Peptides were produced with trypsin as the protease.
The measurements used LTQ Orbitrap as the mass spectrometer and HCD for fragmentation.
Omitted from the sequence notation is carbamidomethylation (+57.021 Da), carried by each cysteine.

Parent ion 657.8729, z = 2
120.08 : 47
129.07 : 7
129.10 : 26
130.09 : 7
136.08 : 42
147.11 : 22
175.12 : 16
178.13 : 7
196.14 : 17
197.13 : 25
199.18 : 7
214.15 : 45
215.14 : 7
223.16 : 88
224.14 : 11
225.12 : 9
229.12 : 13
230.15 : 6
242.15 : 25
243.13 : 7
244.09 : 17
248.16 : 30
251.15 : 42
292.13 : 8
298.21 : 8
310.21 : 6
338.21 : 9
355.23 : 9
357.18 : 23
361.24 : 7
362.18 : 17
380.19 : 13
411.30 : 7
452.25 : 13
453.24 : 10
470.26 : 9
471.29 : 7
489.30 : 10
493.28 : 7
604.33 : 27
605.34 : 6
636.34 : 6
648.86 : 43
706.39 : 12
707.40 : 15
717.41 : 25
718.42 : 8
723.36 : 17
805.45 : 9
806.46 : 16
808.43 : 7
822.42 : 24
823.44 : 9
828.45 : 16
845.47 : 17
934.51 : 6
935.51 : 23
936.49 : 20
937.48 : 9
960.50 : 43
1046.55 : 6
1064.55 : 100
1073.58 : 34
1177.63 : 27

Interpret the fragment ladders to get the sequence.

Taking the precursor at m/z 657.8729 with its charge of 2+, we get a neutral mass of 1313.731 Da.

y series (read from the C-terminus; start 19.018, water plus a proton):
y1 147.11: +128.09 = K
y2 248.16: +101.05 = T
y3 361.24: +113.08 = L/I
y4 489.30: +128.06 = Q
y6 717.41: +228.11 = a gap that fits D + L/I, or E + V, or M + P (order open)
y7 845.47: +128.06 = Q
y8 960.50: +115.03 = D
y9 1073.58: +113.08 = L/I
The whole peptide (MH+) lies 241.16 above the last y ion, matching a gap that fits L/I + Q (order open)

Start at 1.007 (a proton) and follow the b series from the N-terminus:
b2 242.15: +241.14 = a gap that fits L/I + Q (order open)
b3 355.23: +113.08 = L/I
b4 470.26: +115.03 = D

These steps get as far as <241.14>LDQ<228.11>QLTK, leaving the gaps open. L = Leu or Ile.

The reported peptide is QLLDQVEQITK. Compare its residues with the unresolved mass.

241.14 = QL (calculated 241.143)
228.11 = VE (calculated 228.111)
Whole peptide: calculated 1313.719 Da, measured 1313.731.

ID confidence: 99%
Fragment matches: {"129.10": "y1-H2O+", "130.09": "y1-NH3+", "147.11": "y1+", "214.15": "a2+", "224.14": "b2-H2O+", "225.12": "b2-NH3+", "230.15": "y2-H2O+", "242.15": "b2+", "248.16": "y2+", "338.21": "b3-NH3+", "355.23": "b3+", "357.18": "int LDQ", "361.24": "y3+", "452.25": "b4-H2O+", "453.24": "b4-NH3+", "470.26": "b4+", "471.29": "y4-H2O+", "489.30": "y4+", "648.86": "prec-H2O++", "717.41": "y6+", "808.43": "b7-H2O+", "828.45": "y7-NH3+", "845.47": "y7+", "960.50": "y8+", "1073.58": "y9+"}